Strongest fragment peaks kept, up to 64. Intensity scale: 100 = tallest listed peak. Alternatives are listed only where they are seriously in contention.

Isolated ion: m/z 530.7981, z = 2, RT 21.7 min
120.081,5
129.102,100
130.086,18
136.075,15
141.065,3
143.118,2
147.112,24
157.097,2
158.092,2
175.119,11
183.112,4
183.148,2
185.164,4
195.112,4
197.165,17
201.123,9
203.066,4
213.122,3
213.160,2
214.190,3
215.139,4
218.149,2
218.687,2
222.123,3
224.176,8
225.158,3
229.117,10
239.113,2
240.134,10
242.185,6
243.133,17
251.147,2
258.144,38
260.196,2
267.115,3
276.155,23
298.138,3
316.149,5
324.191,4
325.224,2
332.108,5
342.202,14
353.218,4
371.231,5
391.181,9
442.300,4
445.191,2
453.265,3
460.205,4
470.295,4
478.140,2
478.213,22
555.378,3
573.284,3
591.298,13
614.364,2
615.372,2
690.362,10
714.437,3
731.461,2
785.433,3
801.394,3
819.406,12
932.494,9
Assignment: KLEVISDEK (99%)
PTMs: none; Monoisotopic mass: 1059.5812 Da; Intensity explained: 79%; Bonds covered: 8 of 8; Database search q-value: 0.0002; Protein: Tail-specific protease (C-terminal-processing peptidase) (prc, B4ETI8); Location: 321-329; Stretches of unproven order: none
Assigned peaks: 129.102 [y1-H2O]; 130.086 [y1-NH3]; 147.112 [y1]; 183.112 [internal IS-H2O]; 185.164 [internal VI-CO]; 201.123 [internal IS]; 203.066 [internal SD]; 213.160 [internal VI]; 214.190 [a2]; 215.139 [internal LE-CO]; 224.176 [b2-H2O]; 225.158 [b2-NH3]; 229.117 [internal EV]; 242.185 [b2]; 243.133 [internal LE]; 258.144 [y2-H2O]; 276.155 [y2]; 298.138 [internal ISD-H2O]; 316.149 [internal ISD]; 324.191 [internal LEV-H2O]; 332.108 [internal SDE]; 342.202 [internal LEV]; 353.218 [b3-H2O]; 371.231 [b3]; 391.181 [y3]; 442.300 [a4]; 445.191 [internal ISDE]; 453.265 [b4-NH3]; 460.205 [y4-H2O]; 470.295 [b4]; 478.213 [y4]; 573.284 [y5-H2O]; 591.298 [y5]; 690.362 [y6]; 785.433 [b7]; 801.394 [y7-H2O]; 819.406 [y7]; 932.494 [y8]

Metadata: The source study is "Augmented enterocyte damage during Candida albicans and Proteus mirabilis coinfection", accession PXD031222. Species in the dataset: Candida albicans and Proteus mirabilis HI4320. The proteins had been digested by trypsin. Instrument of acquisition: Q Exactive HF.